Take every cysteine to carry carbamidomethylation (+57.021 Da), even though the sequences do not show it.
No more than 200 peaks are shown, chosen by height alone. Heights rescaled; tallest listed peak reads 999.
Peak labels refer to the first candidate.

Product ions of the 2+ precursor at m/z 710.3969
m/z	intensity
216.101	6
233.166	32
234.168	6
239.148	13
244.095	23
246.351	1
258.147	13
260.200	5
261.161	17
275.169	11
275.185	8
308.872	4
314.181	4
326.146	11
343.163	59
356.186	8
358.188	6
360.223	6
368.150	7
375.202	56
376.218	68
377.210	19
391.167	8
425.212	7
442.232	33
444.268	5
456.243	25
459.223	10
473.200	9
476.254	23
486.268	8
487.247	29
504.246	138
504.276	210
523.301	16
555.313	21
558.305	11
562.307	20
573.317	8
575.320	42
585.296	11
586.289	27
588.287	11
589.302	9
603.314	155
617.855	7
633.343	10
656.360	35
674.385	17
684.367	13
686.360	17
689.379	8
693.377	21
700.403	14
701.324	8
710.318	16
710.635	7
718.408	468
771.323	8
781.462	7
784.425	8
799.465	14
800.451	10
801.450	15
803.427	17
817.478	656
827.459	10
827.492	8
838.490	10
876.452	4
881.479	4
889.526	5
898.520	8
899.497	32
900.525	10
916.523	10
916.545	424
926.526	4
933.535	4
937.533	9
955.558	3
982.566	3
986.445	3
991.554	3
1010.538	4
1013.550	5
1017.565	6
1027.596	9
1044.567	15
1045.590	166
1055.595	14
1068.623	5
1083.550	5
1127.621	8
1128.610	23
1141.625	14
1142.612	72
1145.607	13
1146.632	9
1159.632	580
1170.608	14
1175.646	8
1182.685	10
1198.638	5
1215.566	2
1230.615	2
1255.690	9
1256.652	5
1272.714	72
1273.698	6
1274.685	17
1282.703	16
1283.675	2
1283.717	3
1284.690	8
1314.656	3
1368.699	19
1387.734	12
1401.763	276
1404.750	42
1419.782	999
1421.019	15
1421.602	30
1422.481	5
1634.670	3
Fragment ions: y2 275.169, y3 376.218, y4 504.276, y5 718.408, y6 817.478, y7 916.545, y8 1045.590, y8++ 523.301, y9 1159.632, y10 1272.714, b2 261.161, b3 375.202, b4 504.246, b5 603.314, b7 916.523, b8 1044.567, b9 1145.607, b9++ 573.317, y2-NH3 258.147, y4-H2O 486.268, y4-NH3 487.247, y5-H2O 700.403, y6-H2O 799.465, y6-NH3 800.451, y9-H2O 1141.625, y9-NH3 1142.612, b5-H2O 585.296, b5-NH3 586.289, b6-H2O 684.367, b7-NH3 899.497, b9-H2O 1127.621, b10-NH3 1256.652, a2 233.166, a5 575.320, precursor 1419.782, internal NE 244.095, internal NEV 343.163, internal NEVV 442.232, internal INEV 456.243, a2 M+1 234.168
Ranking:
1. FINEVVK(+86.04)QTQK [90%]
Elemental formula: C64H106N16O20
Calculated mass: 1418.7769 Da
Mass error: +1.6 ppm
Backbone bonds with an ion: 9 of 10
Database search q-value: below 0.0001
Neutral mass: 1418.779 Da
Residues the ladder does not order: Q10-K11

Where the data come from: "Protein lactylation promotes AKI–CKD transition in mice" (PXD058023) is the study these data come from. Species sampled: Mus musculus. Conditions of this sample: material: kidney. The proteins underwent trypsin digestion. Tandem mass spectra were obtained on timsTOF Pro. Where isotope peaks gave a fragment's charge, it was converted to its singly charged m/z.